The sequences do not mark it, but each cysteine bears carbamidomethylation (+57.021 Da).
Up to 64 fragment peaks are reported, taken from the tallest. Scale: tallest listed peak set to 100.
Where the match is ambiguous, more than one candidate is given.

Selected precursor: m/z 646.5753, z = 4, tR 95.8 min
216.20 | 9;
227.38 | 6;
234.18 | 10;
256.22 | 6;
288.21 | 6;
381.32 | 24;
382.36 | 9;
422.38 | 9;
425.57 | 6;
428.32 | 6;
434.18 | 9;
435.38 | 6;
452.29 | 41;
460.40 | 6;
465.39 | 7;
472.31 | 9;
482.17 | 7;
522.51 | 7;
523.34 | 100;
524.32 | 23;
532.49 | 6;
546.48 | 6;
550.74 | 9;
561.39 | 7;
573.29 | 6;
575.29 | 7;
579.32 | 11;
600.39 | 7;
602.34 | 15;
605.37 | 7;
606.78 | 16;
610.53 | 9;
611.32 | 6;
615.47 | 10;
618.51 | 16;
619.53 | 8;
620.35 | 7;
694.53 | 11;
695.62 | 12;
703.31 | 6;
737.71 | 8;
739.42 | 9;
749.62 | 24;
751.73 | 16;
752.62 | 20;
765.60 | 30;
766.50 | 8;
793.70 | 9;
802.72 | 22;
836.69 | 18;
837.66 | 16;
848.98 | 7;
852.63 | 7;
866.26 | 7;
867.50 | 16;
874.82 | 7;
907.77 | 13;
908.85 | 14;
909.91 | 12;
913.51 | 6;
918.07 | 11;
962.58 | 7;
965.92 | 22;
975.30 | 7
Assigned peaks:
523.34 → y5
452.29 → y4
765.60 → b8 or b15²⁺
749.62 → y7
381.32 → y3
524.32 → y5 isotope
802.72 → y15²⁺
836.69 → y8
907.77 → y9
694.53 → b7
918.07 → b18²⁺
579.32 → b6
234.18 → y2
216.20 → y2-H2O
382.36 → y3 isotope
793.70 → y15-H2O²⁺
874.82 → b17²⁺
852.63 → b9
561.39 → b6-H2O
962.58 → b10-H2O
Shortlist:
* GIHSAIDASQTPDVVFASILAAFSK plus a calcium ion in place of two protons (+37.947 Da), site not determined [0.90]
Protein match: Adenylate kinase 2 (AK2, A0AC11C3V2) | Species: Ovis aries | Observed mass: 2582.272 Da

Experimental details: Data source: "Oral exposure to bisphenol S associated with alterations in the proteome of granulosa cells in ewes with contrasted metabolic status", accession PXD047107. The sample analysed here came from Ovis aries. The sample: strain: Ile-de-France; material: granulosa cells from preovulatory follicles; fraction: gel band 3. Digestion protease: trypsin. Instrument used: LTQ Orbitrap Velos. Fragment m/z values are accurate only to about 0.5.